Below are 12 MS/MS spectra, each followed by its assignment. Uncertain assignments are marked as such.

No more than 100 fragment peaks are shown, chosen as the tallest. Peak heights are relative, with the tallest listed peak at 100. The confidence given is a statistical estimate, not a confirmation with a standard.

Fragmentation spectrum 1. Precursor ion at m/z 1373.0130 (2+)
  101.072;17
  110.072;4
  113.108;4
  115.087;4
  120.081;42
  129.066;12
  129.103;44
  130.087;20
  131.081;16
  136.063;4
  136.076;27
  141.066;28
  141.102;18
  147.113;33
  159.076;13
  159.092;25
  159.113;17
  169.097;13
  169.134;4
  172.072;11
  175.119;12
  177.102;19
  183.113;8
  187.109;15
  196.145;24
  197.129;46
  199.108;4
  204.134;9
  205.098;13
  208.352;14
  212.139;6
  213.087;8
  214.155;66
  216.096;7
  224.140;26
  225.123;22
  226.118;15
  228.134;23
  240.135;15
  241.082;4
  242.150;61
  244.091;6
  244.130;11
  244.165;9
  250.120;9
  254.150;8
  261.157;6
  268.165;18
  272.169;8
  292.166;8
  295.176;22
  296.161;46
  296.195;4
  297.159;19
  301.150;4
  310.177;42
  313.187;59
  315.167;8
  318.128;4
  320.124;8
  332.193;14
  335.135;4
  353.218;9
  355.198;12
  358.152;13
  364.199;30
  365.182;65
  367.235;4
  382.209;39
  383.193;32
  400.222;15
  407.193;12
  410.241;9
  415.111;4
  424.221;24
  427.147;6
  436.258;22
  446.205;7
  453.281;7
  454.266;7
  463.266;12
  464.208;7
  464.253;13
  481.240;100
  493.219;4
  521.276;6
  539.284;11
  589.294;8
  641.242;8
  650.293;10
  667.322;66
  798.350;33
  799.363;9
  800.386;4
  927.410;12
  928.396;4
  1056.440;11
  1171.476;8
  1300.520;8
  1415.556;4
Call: QLASVGFDDDS(+79.97)DDEDEEMWGNYK
Confidence: high
Peaks accounted for: y1 at 147.11, y2 at 310.18, y3 at 424.22, y4 at 481.24, y5 at 667.32, y6 at 798.35, y7 at 927.41, y8 at 1056.44, y9 at 1171.48, y10 at 1300.52, y11 at 1415.56, b2 at 242.15, b3 at 313.19, b4 at 400.22, y1-H2O at 129.10, y1-NH3 at 130.09, y2-H2O at 292.17, y3-NH3 at 407.19, y4-NH3 at 464.21, y5-NH3 at 650.29, b2-H2O at 224.14, b2-NH3 at 225.12, b3-H2O at 295.18, b3-NH3 at 296.16, b4-H2O at 382.21, b4-NH3 at 383.19, b6-NH3 at 539.28, b8-H2O at 800.39, a1 at 101.07, a2 at 214.16, int(AS-CO) at 131.08, int(AS-H2O) at 141.07, int(AS) at 159.08, int(SV-CO) at 159.11, int(SV-H2O) at 169.10, int(GN) at 172.07, int(GF-CO) at 177.10, int(SV) at 187.11, int(GF) at 205.10, int(SVG-H2O) at 226.12, int(SVG) at 244.13, int(ASVG) at 315.17, int(MW) at 318.13, int(GFD) at 320.12, int(GNY) at 335.14, int(WGN) at 358.15, immonium F at 120.08, immonium Y at 136.08, immonium W at 159.09

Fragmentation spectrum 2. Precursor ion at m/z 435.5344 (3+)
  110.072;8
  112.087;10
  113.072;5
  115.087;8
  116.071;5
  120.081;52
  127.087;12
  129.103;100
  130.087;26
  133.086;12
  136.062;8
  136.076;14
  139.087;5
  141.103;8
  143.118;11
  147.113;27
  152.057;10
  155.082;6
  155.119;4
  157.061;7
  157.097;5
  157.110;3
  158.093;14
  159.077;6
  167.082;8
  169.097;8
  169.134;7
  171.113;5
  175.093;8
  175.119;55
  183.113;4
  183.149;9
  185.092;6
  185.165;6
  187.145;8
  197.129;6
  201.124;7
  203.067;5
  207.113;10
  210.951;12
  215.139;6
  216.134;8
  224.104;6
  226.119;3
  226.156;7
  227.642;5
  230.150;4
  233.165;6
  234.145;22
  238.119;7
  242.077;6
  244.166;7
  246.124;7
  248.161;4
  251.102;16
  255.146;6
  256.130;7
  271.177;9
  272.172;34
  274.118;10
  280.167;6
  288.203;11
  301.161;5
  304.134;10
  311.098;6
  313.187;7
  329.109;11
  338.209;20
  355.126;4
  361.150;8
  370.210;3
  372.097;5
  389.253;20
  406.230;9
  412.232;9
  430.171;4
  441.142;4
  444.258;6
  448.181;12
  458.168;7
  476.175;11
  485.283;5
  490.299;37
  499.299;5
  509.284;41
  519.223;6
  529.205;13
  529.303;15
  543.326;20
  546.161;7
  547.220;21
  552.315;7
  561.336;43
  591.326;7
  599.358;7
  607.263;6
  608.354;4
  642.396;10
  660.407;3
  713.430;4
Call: SDS(+79.97)GFAVATTLR
Confidence: fairly high
Also possible: S(+79.97)DSGFAVATTLR (very low)
Positional isomers that this scan does not fully resolve.
Peaks accounted for, assuming the first: y1 at 175.12, y2 at 288.20, y3 at 389.25, y4 at 490.30, y5 at 561.34, y6 at 660.41, b2 at 203.07, y1-H2O at 157.11, y1-NH3 at 158.09, y2-NH3 at 271.18, y5-H2O at 543.33, y6-H2O at 642.40, y7-H2O at 713.43, b4-H3PO4 at 329.11, b5-H3PO4 at 476.18, b6-H3PO4 at 547.22, int(S(+79.97)GF) at 372.10, immonium R-NH3 at 112.09, immonium F at 120.08

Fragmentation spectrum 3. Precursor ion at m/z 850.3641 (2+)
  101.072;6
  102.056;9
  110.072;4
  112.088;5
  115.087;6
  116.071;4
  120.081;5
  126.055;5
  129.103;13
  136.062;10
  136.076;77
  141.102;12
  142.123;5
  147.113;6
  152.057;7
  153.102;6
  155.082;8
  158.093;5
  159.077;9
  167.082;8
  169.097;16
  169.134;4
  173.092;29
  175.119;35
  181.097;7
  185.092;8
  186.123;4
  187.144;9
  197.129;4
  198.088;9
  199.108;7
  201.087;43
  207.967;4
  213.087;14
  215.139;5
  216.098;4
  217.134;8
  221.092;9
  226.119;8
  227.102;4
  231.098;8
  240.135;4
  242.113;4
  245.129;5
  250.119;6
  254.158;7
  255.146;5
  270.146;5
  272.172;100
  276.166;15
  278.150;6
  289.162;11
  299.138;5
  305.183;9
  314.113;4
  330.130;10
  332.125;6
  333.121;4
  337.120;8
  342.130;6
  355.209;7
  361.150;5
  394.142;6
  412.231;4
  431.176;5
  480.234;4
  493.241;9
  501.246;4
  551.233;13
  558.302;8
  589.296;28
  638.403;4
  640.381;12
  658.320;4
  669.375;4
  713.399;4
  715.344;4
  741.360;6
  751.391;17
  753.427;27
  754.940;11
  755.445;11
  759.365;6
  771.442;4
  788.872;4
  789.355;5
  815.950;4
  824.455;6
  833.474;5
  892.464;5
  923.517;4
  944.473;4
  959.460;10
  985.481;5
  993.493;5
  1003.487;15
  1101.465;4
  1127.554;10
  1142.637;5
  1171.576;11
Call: AEETPAPFTS(+79.97)PSETR
Confidence: fairly high
Peaks accounted for: y1 at 175.12, y2 at 276.17, y5 at 589.30, y9 at 1101.47, y9++ at 551.23, b2 at 201.09, b3 at 330.13, b4 at 431.18, y1-NH3 at 158.09, y6-H3PO4 at 658.32, y7-H3PO4 at 759.37, y9-H3PO4 at 1003.49, y11-H3PO4 at 1171.58, a2 at 173.09, int(TPA) at 270.15, immonium E at 102.06, immonium R-NH3 at 112.09, immonium F at 120.08

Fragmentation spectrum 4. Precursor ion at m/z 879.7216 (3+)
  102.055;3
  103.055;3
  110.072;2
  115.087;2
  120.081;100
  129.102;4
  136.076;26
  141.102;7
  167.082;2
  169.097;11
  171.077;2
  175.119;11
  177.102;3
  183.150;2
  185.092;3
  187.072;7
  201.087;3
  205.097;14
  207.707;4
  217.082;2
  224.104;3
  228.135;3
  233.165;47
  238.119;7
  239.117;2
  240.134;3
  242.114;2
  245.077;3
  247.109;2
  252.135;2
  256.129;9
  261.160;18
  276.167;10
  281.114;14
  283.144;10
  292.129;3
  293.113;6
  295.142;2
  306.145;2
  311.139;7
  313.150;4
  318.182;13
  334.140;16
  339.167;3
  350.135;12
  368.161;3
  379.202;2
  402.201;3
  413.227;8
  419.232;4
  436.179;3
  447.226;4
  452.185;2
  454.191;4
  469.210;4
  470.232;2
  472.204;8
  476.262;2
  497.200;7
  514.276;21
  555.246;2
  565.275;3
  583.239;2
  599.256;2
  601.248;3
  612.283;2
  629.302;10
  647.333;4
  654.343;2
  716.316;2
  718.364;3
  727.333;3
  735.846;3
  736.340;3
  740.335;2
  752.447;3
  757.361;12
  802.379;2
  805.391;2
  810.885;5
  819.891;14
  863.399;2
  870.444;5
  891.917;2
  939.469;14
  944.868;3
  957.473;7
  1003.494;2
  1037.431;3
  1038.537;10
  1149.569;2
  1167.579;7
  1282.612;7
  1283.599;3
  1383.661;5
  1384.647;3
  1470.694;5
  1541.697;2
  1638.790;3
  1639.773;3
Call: IFGEYFGSPASTDEVS(+79.97)LQDTHTR
Confidence: high
Peaks accounted for: y1 at 175.12, y2 at 276.17, y3 at 413.23, y4 at 514.28, y5 at 629.30, y7 at 870.44, b2 at 261.16, b3 at 318.18, b4 at 447.23, b6 at 757.36, y5-H2O++ at 306.15, y6-NH3 at 740.34, y8-H3PO4 at 939.47, y8-H3PO4++ at 470.23, y9-H3PO4 at 1038.54, y10-H3PO4 at 1167.58, y11-H3PO4 at 1282.61, y12-H3PO4 at 1383.66, y13-H3PO4 at 1470.69, y13-H3PO4++ at 735.85, y15-H3PO4 at 1638.79, y15-H3PO4++ at 819.89, y16-H3PO4++ at 863.40, y17-H3PO4++ at 891.92, a2 at 233.17, a4 at 419.23, int(PA-CO) at 141.10, int(SP-H2O) at 167.08, int(PA) at 169.10, int(FG-CO) at 177.10, int(SP) at 185.09, int(GE) at 187.07, int(FG) at 205.10, int(TD) at 217.08, int(GSP-H2O) at 224.10, int(SPA-H2O) at 238.12, int(GSP) at 242.11, int(DE) at 245.08, int(SPA) at 256.13, int(YF-CO) at 283.14, int(FGS) at 292.13, int(EY) at 293.11, int(YF) at 311.14, int(GSPA) at 313.15, int(FGE) at 334.14, int(GEY) at 350.14, int(YFG) at 368.16, int(PASTD) at 472.20, int(PASTDE) at 601.25, immonium E at 102.06, immonium H at 110.07, immonium F at 120.08, immonium Y at 136.08

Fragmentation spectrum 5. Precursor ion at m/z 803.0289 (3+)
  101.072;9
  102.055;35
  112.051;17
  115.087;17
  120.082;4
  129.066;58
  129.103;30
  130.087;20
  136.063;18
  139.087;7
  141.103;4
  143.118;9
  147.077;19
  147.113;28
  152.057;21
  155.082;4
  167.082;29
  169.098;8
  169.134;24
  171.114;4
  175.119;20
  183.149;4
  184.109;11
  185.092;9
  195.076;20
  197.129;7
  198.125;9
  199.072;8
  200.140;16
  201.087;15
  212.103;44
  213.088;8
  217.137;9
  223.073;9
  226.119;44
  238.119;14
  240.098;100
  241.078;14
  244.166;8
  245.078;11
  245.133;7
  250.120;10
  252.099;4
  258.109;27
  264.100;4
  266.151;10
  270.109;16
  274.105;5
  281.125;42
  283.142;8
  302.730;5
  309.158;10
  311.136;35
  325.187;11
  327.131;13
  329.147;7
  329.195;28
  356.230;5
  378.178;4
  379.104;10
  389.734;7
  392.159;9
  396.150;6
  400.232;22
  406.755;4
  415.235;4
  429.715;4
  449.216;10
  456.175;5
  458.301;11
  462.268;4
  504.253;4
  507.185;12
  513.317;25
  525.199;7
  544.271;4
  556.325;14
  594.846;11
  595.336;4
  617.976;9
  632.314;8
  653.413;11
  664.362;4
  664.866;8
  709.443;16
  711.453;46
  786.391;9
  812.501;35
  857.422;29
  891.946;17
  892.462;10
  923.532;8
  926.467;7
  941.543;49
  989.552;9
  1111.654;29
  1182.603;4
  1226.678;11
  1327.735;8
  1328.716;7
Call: EQAES(+79.97)PNDETDGIETPRPTIK
Confidence: high
Peaks accounted for: y1 at 147.11, y4 at 458.30, y6 at 711.45, y6++ at 356.23, y7 at 812.50, y7++ at 406.76, y8 at 941.54, y10 at 1111.65, y10++ at 556.33, y11 at 1226.68, y12 at 1327.74, y12++ at 664.36, y14++ at 786.39, y16++ at 891.95, b2 at 258.11, b3 at 329.15, y1-H2O at 129.10, y1-NH3 at 130.09, y8-H2O at 923.53, y8-H2O++ at 462.27, y17-H3PO4++ at 926.47, b2-H2O at 240.10, b2-NH3 at 241.08, b3-H2O at 311.14, a1 at 102.06, int(TDG) at 274.11, int(PND) at 327.13, int(S(+79.97)PN) at 379.10, int(PNDE) at 456.18, immonium Q at 101.07

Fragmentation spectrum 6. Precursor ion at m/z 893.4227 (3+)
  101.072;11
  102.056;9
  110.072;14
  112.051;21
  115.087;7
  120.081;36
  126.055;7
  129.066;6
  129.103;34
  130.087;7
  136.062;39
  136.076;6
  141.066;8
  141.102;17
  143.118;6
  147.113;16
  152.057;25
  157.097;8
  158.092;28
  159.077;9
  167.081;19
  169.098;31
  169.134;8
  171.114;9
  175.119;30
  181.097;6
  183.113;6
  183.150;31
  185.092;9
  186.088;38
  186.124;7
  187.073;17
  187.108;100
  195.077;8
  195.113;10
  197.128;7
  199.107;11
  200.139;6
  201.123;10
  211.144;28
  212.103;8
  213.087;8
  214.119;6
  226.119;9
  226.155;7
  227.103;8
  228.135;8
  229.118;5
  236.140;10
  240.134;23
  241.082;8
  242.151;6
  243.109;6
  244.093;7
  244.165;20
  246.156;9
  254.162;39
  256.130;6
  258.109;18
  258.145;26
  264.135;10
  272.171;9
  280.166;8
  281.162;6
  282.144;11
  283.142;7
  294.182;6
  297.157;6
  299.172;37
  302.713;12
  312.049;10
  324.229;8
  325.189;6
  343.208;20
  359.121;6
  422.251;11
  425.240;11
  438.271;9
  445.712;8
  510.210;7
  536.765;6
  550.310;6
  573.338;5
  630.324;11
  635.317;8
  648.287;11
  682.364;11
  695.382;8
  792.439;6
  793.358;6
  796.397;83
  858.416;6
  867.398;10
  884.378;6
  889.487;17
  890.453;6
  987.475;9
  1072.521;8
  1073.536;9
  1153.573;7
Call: NAIPIINPATGITM(+15.99)TS(+79.97)PPPSVS(+79.97)PAR
Confidence: medium
Also possible: NAIPIINPATGITM(+15.99)T(+79.97)SPPPSVS(+79.97)PAR (very low)
Positional isomers that this scan does not fully resolve.
Peaks accounted for, assuming the first: y1 at 175.12, y2 at 246.16, y3 at 343.21, y4 at 510.21, y7 at 793.36, y8++ at 445.71, y9 at 987.48, b2 at 186.09, b3 at 299.17, y7-H3PO4 at 695.38, y8-H3PO4 at 792.44, y9-H3PO4 at 889.49, b3-H2O at 281.16, b3-NH3 at 282.14, a2 at 158.09

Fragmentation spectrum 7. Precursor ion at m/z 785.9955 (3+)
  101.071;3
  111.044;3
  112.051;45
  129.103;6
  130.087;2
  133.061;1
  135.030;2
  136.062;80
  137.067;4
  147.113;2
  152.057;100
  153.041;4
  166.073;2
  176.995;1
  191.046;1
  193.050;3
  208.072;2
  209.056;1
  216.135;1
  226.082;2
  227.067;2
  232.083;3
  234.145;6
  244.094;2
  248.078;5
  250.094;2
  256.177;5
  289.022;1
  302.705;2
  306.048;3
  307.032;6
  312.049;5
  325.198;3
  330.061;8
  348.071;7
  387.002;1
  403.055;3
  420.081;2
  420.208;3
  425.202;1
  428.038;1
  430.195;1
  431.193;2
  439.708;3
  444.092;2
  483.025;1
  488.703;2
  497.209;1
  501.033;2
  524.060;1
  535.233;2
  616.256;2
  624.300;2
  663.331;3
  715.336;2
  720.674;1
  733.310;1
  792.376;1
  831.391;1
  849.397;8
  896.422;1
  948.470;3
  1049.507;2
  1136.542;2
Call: RVS(+79.97)GTS(+79.97)TQDQSTVGEKDGESK
Confidence: very low
Also possible: RVS(+79.97)GTST(+79.97)QDQSTVGEKDGESK (very low); RVS(+79.97)GT(+79.97)STQDQSTVGEKDGESK (very low); RVSGT(+79.97)S(+79.97)TQDQSTVGEKDGESK (very low)
Positional isomers that this scan does not fully resolve.
Peaks accounted for, assuming the first: y1 at 147.11, y2 at 234.15, y4 at 420.21, y5 at 535.23, y6 at 663.33, y7 at 792.38, y8 at 849.40, y8++ at 425.20, y9 at 948.47, y10 at 1049.51, y11 at 1136.54, b2 at 256.18, y1-H2O at 129.10, y1-NH3 at 130.09, y2-H2O at 216.14, y8-H2O at 831.39, b3-H3PO4 at 325.20, immonium Q at 101.07

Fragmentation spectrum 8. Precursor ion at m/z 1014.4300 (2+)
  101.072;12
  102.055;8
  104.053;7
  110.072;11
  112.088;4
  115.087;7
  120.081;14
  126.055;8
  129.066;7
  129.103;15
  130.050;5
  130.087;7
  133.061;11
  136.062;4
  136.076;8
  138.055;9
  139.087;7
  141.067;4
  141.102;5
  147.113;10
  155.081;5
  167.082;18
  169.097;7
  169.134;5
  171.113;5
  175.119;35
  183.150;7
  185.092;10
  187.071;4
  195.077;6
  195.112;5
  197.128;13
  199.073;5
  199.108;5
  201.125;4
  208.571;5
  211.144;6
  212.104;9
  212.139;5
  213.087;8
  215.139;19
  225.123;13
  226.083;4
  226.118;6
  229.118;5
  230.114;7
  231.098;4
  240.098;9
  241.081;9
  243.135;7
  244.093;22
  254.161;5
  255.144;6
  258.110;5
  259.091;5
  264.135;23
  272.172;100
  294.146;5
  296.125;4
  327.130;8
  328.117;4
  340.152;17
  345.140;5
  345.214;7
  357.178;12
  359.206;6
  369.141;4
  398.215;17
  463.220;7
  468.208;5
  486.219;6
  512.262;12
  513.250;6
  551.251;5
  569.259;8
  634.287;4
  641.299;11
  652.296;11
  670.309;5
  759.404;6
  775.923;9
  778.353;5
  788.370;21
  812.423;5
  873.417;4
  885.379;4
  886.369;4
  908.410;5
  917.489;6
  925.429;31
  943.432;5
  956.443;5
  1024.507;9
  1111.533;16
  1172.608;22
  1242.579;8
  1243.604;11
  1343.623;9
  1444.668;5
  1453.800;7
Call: ELDQTTMSVHFENGS(+79.97)PR
Confidence: high
Peaks accounted for: y1 at 175.12, y2 at 272.17, b2 at 243.14, b4 at 486.22, y2-H2O at 254.16, y2-NH3 at 255.14, y4-H3PO4 at 398.22, y5-H3PO4 at 512.26, y6-H3PO4 at 641.30, y7-H3PO4 at 788.37, y8-H3PO4 at 925.43, y8-H3PO4++ at 463.22, y9-H3PO4 at 1024.51, y10-H3PO4 at 1111.53, y11-H3PO4 at 1242.58, y12-H3PO4 at 1343.62, y13-H3PO4 at 1444.67, b2-H2O at 225.12, b3-H2O at 340.15, b4-H2O at 468.21, b5-H2O at 569.26, b6-H2O at 670.31, a1 at 102.06, a2 at 215.14, int(LD-CO) at 201.13, int(QT-H2O) at 212.10, int(LD) at 229.12, int(QT) at 230.11, int(DQ) at 244.09, int(DQT-H2O) at 327.13, int(DQT) at 345.14, int(LDQ) at 357.18, immonium Q at 101.07, immonium M at 104.05, immonium H at 110.07, immonium R-NH3 at 112.09, immonium F at 120.08

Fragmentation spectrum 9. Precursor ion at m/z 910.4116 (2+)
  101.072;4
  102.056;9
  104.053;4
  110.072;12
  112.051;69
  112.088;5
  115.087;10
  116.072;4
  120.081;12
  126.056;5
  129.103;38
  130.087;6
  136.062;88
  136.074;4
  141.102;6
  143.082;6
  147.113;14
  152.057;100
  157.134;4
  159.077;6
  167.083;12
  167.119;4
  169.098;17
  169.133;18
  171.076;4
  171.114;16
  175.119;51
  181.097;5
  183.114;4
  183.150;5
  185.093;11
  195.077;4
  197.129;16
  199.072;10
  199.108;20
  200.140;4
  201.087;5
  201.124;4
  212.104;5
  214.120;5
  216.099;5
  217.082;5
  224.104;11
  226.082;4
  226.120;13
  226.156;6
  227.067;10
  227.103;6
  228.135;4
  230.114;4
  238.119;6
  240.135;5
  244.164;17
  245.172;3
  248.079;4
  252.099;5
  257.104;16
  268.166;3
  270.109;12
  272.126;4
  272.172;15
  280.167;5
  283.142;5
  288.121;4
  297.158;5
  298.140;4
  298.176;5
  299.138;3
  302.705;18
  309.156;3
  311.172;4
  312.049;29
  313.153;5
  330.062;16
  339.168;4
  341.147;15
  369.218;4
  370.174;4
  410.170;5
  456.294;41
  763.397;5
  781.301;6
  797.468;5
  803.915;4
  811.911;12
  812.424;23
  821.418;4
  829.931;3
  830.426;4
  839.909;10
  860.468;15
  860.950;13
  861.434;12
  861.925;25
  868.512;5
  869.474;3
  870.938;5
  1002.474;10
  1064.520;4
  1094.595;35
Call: ESAAES(+79.97)APEANNIPAIR
Confidence: fairly high
Peaks accounted for: y1 at 175.12, y4 at 456.29, y7 at 797.47, y8 at 868.51, y10 at 1094.60, b2 at 217.08, b3 at 288.12, b2-H2O at 199.07, b3-H2O at 270.11, b4-H2O at 341.15, a1 at 102.06, prec-H3PO4++ at 861.43, immonium R-NH3 at 112.09

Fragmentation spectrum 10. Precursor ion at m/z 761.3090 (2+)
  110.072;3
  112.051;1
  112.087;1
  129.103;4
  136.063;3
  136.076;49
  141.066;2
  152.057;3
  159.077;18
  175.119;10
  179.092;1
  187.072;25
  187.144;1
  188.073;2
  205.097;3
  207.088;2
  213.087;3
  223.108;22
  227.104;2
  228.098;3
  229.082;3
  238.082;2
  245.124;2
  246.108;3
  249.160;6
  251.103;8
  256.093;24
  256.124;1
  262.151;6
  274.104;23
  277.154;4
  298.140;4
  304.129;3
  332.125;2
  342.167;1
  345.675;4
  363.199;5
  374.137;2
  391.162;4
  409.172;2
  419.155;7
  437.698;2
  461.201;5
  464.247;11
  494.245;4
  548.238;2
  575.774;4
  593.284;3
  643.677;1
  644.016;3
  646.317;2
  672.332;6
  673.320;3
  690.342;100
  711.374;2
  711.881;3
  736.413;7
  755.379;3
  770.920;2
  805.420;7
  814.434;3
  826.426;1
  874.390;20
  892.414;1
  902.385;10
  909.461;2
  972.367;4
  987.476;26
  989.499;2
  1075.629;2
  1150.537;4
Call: DASYLS(+79.97)DPETTSR
Confidence: high
Peaks accounted for: y1 at 175.12, y2 at 262.15, y3 at 363.20, y4 at 464.25, y5 at 593.28, y6 at 690.34, y6++ at 345.68, y8 at 972.37, b2 at 187.07, b3 at 274.10, y2-NH3 at 245.12, y6-H2O at 672.33, y6-NH3 at 673.32, y8-H3PO4 at 874.39, y8-H3PO4++ at 437.70, y9-H3PO4 at 987.48, y9-H3PO4++ at 494.25, y10-H3PO4 at 1150.54, y10-H3PO4++ at 575.77, b3-H2O at 256.09, b4-H2O at 419.16, a2 at 159.08, a3 at 246.11, int(DP) at 213.09, int(SY-CO) at 223.11, int(PE) at 227.10, int(YL-CO) at 249.16, int(SY) at 251.10, int(YL) at 277.15, immonium R-NH3 at 112.09, immonium Y at 136.08, b2 iso1 at 188.07

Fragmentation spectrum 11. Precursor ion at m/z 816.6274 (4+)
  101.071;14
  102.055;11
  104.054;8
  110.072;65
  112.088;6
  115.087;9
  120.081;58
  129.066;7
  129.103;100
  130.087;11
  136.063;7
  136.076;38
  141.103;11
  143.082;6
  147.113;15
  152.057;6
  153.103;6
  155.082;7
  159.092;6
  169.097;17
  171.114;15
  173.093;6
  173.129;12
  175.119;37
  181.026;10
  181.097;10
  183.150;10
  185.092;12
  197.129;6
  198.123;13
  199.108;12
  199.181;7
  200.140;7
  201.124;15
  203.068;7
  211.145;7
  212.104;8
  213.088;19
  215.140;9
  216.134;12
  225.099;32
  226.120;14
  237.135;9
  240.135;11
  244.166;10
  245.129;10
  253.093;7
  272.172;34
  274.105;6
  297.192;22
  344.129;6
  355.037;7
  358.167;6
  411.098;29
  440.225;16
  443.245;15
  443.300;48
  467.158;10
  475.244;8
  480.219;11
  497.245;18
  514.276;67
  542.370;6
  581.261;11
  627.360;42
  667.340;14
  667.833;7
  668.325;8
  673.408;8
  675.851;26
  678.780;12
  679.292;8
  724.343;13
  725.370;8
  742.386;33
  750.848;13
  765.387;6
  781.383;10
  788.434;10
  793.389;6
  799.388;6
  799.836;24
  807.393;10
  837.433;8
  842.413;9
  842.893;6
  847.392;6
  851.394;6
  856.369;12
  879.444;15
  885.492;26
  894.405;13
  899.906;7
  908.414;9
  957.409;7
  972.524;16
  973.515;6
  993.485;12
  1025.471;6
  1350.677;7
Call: KSSDYDLEDLS(+79.97)PRPDDPFLNHDIPQNR
Confidence: low
Also possible: KSS(+79.97)DYDLEDLSPRPDDPFLNHDIPQNR (very low); KSSDY(+79.97)DLEDLSPRPDDPFLNHDIPQNR (very low)
Positional isomers that this scan does not fully resolve.
Peaks accounted for, assuming the first: y1 at 175.12, y4 at 514.28, y5 at 627.36, y6 at 742.39, y7 at 879.44, y7++ at 440.23, y8 at 993.49, y8++ at 497.25, y11 at 1350.68, y11++ at 675.85, b2 at 216.13, b5 at 581.26, y11-NH3++ at 667.34, b2-H2O at 198.12, b2-NH3 at 199.11, b3-H2O++ at 143.08, b14-H3PO4++ at 793.39, b16-H3PO4++ at 908.41, int(LNHD) at 480.22, int(PFLNHD) at 724.34, immonium Q at 101.07, immonium E at 102.06, immonium H at 110.07, immonium R-NH3 at 112.09, immonium F at 120.08, immonium Y at 136.08

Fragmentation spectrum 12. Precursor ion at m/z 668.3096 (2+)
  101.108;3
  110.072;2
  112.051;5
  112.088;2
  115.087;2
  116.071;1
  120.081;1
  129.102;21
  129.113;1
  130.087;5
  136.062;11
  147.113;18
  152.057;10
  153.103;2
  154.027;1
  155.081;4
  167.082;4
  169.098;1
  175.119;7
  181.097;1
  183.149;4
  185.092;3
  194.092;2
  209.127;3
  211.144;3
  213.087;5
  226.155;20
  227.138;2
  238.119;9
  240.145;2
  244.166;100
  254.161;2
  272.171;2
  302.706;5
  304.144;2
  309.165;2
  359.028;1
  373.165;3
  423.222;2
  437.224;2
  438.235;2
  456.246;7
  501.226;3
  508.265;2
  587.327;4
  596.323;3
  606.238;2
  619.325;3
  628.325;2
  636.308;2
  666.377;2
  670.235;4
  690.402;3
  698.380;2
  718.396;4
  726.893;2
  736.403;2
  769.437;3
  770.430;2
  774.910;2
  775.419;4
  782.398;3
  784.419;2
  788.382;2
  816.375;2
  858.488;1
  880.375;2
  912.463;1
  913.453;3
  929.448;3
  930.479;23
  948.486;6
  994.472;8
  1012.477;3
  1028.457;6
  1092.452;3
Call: RM(+15.99)S(+79.97)QAPLPDPK
Confidence: high
Peaks accounted for: y1 at 147.11, y2 at 244.17, y4 at 456.25, y6 at 666.38, b2 at 304.14, b5 at 670.24, b7 at 880.38, b9 at 1092.45, y1-H2O at 129.10, y1-NH3 at 130.09, y2-H2O at 226.16, y2-NH3 at 227.14, y4-H2O at 438.24, b2-CH4SO at 240.15, b3-H3PO4 at 373.17, b4-H3PO4 at 501.23, b5-CH4SO at 606.24, b7-H3PO4 at 782.40, b7-CH4SO at 816.38, b9-H3PO4 at 994.47, b9-CH4SO at 1028.46, a1 at 129.11, prec-H3PO4++ at 619.33, prec-CH4SO++ at 636.31, int(AP) at 169.10, int(PL-CO) at 183.15, int(PD-CO) at 185.09, int(PL) at 211.14, int(PD) at 213.09, int(PLPD) at 423.22, immonium K at 101.11, immonium R-NH3 at 112.09

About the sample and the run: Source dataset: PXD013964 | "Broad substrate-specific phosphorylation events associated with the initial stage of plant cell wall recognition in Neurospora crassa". Sampled organism(s): Neurospora crassa. The digestion used trypsin. Acquisition instrument: Q Exactive.